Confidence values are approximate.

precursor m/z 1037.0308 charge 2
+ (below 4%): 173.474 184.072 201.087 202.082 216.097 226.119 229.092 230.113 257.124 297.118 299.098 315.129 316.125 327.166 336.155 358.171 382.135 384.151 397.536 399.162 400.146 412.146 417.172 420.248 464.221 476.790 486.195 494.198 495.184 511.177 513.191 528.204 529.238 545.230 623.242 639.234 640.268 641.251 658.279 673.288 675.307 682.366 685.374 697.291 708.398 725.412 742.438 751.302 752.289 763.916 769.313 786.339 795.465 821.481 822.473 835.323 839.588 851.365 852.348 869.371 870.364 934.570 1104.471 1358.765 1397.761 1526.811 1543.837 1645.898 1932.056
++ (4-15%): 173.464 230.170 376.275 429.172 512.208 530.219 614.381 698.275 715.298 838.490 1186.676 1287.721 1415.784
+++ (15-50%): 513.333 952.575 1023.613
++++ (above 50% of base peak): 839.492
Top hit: [+42.0106]-ASNNTQGATYALPQTHK[+229.1629] (confidence 99%)
Cleavages seen: 15 of 16
Protein: Serine hydroxymethyltransferase (CTHT_0016310, G0S282)
Species: Chaetomium thermophilum
Residues the ladder does not order: A1-S2
Marked peaks: 376.275 y1; 513.333 y2; 614.381 y3; 742.438 y4; 839.492 y5; 952.575 y6; 1023.613 y7; 1186.676 y8; 1287.721 y9; 1358.765 y10; 1415.784 y11; 708.398 y11(2+); 1543.837 y12; 201.087 b2; 315.129 b3; 429.172 b4; 530.219 b5; 658.279 b6; 715.298 b7; 786.339 b8; 725.412 y4-17; 821.481 y5-18; 822.473 y5-17; 934.570 y6-18; 1397.761 y11-18; 1526.811 y12-17; 763.916 y12-17(2+); 297.118 b3-18; 412.146 b4-17; 512.208 b5-18; 513.191 b5-17; 640.268 b6-18; 641.251 b6-17; 697.291 b7-18; 698.275 b7-17; 769.313 b8-17; 869.371 b9-18; 870.364 b9-17; 184.072 internal-SN-18; 202.082 internal-SN; 216.097 internal-NT; 226.119 internal-PQ; 229.092 internal-NN; 230.113 internal-TQ; 257.124 internal-QGA; 316.125 internal-SNN; 327.166 internal-PQT; 336.155 internal-ATY; 358.171 internal-TQGA; 417.172 internal-SNNT; 464.221 internal-PQTH; 230.170 cleaved tag

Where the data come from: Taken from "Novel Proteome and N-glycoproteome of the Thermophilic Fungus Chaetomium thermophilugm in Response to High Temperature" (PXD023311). Species sampled: Thermochaetoides thermophila. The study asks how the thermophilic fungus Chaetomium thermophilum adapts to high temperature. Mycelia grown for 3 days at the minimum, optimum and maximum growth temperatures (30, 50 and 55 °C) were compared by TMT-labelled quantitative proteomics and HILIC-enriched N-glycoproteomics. Sample details: strain: CGMCC 3.17990; material: mycelium; medium: CCM medium; time: 3 days growth; temperature: 30, 50 and 55 °C mixed in one TMT set; fraction: 3. Enzyme used for proteolysis: trypsin. The measurements used Q Exactive Plus as the mass spectrometer and HCD for fragmentation.